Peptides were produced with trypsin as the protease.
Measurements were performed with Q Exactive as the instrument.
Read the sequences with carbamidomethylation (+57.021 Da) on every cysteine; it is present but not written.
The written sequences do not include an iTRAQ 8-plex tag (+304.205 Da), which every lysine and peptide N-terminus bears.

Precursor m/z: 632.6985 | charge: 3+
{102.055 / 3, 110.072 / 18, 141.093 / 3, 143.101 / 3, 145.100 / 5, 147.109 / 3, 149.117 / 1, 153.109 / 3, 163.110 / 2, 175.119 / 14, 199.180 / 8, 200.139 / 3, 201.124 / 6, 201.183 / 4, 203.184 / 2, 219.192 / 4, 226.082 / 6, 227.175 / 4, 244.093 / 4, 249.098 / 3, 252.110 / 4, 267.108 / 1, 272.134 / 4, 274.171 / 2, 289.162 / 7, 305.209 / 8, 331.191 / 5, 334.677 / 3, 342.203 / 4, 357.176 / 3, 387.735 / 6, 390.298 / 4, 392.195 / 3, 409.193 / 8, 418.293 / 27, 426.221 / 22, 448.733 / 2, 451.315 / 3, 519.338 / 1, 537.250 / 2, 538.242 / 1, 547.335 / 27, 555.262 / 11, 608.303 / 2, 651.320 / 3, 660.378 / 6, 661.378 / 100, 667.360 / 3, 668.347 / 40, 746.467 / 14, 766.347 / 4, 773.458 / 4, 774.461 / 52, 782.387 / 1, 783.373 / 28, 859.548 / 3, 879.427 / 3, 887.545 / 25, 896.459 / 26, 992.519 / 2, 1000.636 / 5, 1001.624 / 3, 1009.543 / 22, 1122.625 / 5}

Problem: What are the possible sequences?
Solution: LENLLLLDLQ[Deamidated]HNR (confidence 99%)

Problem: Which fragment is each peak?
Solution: {"y1 +R": 175.119, "y2 +N": 289.162, "y3 +H": 426.221, "y4 +Q[Deamidated]": 555.262, "y5 +L": 668.347, "y5 2+": 334.677, "y6 +D": 783.373, "y6 2+": 392.195, "y7 +L": 896.459, "y7 2+": 448.733, "y8 +L": 1009.543, "y9 +L": 1122.625, "b1 +L": 418.293, "b2 +E": 547.335, "b3 +N": 661.378, "b4 +L": 774.461, "b5 +L": 887.545, "b6 +L": 1000.636, "y2-NH3": 272.134, "y3-NH3": 409.193, "y4-H2O": 537.250, "y4-NH3": 538.242, "y5-NH3": 651.320, "y6-NH3": 766.347, "y7-NH3": 879.427, "y8-NH3": 992.519, "a1": 390.298, "a2": 519.338, "a4": 746.467, "int(LL-CO)": 199.180, "int(EN-H2O)": 226.082, "int(LL)": 227.175, "int(EN)": 244.093, "int(HN)": 252.110, "int(Q[Deamidated]H)": 267.108, "int(LLD)": 342.203, "int(ENL)": 357.176, "imm. E": 102.055, "imm. H": 110.072}

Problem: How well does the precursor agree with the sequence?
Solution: Since the calculated m/z is 632.7000, the error works out to -2.4 ppm.

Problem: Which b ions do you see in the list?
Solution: b1, b2, b3, b4, b5 and b6.

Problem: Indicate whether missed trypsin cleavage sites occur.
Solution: None present.